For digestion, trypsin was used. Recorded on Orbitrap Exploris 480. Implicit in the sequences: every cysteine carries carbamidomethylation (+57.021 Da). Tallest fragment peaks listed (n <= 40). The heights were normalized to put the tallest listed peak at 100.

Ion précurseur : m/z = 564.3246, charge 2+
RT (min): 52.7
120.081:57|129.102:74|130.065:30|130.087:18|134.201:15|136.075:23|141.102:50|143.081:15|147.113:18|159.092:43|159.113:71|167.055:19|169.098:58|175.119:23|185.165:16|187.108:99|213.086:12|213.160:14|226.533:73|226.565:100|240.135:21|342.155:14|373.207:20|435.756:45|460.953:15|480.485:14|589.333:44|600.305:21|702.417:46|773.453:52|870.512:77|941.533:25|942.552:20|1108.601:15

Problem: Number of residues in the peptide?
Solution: The peptide is 11 residues long.

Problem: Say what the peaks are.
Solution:
- y1, 175.119
- y5, 589.333
- y6, 702.417
- y7, 773.453
- y8, 870.512
- y8^2+, 435.756
- b2, 187.108
- b2-H2O, 169.098
- b3-H2O, 240.135
- a2, 159.113

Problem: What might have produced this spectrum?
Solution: SVAPALTEALR (prob. 99%)

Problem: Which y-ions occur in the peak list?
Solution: y1, y5, y6, y7 and y8.